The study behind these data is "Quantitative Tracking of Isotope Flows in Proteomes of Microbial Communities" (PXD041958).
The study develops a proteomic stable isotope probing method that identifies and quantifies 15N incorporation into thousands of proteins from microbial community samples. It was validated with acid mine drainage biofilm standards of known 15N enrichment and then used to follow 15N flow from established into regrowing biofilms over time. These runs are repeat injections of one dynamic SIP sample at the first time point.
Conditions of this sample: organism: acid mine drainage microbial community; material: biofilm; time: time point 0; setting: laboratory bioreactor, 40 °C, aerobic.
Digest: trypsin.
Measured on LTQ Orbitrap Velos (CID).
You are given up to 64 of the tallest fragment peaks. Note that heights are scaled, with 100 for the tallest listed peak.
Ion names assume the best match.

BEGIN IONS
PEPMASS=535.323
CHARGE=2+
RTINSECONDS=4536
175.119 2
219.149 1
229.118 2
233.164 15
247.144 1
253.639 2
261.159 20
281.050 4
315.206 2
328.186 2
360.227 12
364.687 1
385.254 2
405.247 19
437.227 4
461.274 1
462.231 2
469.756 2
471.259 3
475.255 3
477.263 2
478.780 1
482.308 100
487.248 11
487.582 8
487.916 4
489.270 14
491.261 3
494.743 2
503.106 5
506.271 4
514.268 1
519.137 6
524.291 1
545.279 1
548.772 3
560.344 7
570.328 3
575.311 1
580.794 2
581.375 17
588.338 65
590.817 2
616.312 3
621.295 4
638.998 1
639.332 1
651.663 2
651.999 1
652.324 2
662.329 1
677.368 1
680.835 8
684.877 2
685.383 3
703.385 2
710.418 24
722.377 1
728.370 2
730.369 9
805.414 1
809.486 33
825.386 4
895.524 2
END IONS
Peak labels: 482.308: y4; 588.338: b5; 809.486: y7; 710.418: y6; 261.159: b2; 405.247: y7^2; 581.375: y5; 233.164: a2; 489.270: b4; 360.227: b3; 560.344: a5; 471.259: b4-H2O; 570.328: b5-H2O; 475.255: internal FVEV; 328.186: internal VEV; 229.118: internal VE; 895.524: b8; 175.119: y1; 385.254: y3; 461.274: a4; 478.780: y8^2; 219.149: internal FV-CO; 247.144: internal FV
ID: LFVEVPPLR (confident)
Theoretical neutral mass: 1068.6332 Da
Bonds covered: 7 of 8
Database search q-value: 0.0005
Precursor neutral mass: 1068.631 Da
Order not shown by the fragments: P7-L8